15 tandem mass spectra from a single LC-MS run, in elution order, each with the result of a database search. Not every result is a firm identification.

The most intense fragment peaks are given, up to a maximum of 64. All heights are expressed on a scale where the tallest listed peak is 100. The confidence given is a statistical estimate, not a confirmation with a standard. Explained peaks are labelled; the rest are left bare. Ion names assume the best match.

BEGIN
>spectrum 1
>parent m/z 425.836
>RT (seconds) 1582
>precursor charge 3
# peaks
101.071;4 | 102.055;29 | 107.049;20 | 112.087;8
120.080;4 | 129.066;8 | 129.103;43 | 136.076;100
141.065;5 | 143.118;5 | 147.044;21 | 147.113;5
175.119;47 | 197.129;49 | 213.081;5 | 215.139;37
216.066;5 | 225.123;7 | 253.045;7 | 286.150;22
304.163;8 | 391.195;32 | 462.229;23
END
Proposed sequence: unidentified

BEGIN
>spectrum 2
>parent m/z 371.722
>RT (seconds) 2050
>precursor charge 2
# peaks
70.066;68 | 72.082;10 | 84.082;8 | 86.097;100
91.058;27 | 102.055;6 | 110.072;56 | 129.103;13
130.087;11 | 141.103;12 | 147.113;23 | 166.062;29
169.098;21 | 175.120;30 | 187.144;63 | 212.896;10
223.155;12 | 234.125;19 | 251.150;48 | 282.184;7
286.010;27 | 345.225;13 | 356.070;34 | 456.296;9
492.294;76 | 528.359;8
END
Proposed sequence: not identified

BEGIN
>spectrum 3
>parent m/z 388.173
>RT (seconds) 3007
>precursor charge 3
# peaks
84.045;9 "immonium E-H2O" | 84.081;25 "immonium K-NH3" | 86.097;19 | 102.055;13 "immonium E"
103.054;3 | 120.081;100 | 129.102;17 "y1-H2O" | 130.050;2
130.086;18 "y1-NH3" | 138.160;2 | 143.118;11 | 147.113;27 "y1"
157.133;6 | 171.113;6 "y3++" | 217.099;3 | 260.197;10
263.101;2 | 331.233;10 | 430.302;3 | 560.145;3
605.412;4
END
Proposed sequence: M(+15.99)TDNNETPPK, long shot, 35%

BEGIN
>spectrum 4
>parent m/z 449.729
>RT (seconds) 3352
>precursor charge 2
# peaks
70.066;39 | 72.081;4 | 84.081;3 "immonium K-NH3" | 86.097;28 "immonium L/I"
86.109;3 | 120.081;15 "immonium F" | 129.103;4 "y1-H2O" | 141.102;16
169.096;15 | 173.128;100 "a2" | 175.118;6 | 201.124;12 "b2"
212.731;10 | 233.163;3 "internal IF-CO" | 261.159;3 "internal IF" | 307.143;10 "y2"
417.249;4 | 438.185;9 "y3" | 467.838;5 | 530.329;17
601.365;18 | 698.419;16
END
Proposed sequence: SIFLMC(+57.02)K, toss-up, 40%

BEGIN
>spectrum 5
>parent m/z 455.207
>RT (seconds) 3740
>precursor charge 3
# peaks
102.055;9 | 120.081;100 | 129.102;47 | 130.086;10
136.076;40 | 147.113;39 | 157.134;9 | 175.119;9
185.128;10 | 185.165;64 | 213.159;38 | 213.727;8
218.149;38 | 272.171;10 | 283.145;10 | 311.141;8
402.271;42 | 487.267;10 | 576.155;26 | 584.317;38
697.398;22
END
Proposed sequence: unassigned

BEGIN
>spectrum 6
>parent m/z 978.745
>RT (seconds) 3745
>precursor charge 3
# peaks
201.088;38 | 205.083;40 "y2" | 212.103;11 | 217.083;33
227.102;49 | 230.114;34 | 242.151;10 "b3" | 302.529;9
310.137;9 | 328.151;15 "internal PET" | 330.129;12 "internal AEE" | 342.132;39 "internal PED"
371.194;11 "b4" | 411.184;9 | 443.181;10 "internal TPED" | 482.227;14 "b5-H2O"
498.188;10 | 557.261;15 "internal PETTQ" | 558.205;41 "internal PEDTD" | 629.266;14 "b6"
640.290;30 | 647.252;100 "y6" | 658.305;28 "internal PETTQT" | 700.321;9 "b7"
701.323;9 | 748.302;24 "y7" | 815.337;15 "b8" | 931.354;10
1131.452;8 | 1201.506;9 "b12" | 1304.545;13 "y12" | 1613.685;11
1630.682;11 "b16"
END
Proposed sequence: GLAEEEADAEDAETQAPETTQTPEDTDA, very likely, 85%

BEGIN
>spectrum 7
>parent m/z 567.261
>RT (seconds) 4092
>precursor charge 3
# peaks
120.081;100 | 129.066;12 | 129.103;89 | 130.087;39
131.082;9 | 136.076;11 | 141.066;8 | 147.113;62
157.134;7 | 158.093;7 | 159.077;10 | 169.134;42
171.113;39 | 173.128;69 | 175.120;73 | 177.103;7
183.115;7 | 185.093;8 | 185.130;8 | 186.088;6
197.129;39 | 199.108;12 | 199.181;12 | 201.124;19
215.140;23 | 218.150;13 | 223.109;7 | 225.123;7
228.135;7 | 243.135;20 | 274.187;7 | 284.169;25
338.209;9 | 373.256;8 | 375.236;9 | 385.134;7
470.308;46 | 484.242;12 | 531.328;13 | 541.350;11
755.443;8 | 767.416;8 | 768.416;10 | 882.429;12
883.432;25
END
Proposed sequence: no peptide assigned

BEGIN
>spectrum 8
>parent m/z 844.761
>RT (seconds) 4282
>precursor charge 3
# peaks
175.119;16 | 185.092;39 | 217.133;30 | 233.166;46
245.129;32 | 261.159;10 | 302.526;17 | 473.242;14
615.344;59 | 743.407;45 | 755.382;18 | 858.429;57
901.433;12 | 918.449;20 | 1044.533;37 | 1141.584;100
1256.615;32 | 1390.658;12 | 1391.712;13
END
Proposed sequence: none found
A peptide near this m/z would explain some peaks: LFDNHKYPFIDPSVDQPELTR [z=3] - y1 175.119, b2 261.159, y5 615.344, y6 743.407, b6 755.382, y7 858.429, b7 918.449, y9 1044.533, y10 1141.584, y11 1256.615

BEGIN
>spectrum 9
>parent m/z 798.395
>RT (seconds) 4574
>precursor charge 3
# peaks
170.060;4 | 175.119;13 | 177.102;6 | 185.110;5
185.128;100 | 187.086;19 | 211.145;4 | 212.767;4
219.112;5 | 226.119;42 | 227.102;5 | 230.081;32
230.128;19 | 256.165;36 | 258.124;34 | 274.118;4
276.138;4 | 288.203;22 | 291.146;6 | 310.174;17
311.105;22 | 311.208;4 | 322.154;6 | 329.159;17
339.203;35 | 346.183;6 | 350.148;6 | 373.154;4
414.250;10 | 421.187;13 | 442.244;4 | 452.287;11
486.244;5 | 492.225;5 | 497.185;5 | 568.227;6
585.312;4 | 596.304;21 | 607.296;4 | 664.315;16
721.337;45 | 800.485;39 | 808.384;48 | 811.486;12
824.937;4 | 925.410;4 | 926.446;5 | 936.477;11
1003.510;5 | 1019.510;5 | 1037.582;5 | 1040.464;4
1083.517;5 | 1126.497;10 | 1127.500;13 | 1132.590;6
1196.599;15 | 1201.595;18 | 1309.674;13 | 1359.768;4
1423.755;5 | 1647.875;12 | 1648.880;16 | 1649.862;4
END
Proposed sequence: no confident match

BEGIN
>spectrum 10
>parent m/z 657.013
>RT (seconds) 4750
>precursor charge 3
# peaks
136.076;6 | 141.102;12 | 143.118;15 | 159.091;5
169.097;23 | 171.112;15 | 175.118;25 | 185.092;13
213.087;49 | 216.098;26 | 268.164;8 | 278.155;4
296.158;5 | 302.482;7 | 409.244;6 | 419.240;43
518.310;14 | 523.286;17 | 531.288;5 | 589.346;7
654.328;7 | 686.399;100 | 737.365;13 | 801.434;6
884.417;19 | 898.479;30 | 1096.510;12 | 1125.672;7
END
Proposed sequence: not identified

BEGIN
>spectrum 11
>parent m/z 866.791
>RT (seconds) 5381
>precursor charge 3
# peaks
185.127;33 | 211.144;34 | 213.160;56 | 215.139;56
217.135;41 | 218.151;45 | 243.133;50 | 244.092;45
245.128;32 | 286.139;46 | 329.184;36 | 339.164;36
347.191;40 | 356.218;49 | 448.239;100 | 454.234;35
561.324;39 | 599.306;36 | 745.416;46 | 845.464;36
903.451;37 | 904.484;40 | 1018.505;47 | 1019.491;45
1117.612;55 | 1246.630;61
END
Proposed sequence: none found
A peptide near this m/z would explain some peaks: SDSPLVGTGMEGYTAIDAGDVITAEK [z=3] - y3 347.191, y4 448.239, y5 561.324, b6 599.306, y10 1018.505

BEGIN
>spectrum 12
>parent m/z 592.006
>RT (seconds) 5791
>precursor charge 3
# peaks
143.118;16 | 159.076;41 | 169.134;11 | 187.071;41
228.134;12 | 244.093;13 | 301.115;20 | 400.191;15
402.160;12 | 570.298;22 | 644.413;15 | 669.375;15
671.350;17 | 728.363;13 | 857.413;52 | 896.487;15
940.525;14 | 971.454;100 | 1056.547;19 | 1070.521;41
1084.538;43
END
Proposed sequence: unknown

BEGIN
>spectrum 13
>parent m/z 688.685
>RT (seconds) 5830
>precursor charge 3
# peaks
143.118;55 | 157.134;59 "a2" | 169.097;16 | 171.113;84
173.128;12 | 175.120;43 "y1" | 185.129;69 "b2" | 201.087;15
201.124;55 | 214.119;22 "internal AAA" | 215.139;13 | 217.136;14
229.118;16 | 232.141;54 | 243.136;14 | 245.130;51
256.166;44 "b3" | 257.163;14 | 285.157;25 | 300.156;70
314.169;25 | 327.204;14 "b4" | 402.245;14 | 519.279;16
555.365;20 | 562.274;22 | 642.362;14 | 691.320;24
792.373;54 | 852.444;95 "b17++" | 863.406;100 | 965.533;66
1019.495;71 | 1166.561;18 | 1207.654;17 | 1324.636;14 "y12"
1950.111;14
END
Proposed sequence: ALAAADRAWGPWAATPPGER, likely, 70%

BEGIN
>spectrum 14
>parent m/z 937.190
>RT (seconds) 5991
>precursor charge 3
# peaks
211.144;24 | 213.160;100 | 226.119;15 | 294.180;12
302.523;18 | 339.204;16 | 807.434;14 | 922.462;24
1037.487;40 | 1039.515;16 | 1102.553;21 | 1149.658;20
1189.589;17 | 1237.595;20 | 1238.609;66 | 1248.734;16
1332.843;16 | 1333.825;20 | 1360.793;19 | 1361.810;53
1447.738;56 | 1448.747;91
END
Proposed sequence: unidentified

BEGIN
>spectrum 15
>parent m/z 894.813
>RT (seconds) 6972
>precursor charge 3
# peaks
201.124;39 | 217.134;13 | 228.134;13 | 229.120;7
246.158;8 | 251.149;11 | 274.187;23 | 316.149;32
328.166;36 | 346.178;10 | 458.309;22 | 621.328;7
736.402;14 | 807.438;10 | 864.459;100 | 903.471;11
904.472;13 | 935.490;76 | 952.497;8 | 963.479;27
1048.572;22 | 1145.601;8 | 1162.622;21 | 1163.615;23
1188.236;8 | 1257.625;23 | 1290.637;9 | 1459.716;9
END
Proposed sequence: no peptide assigned

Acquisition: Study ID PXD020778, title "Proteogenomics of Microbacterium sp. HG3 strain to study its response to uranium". The material is from Microbacterium sp. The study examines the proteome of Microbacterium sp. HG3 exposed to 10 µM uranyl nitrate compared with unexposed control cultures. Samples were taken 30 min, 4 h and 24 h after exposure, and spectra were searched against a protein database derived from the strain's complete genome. The sample: strain: HG3. Cleavage enzyme: trypsin. The experiment used Q Exactive HF as its mass spectrometer.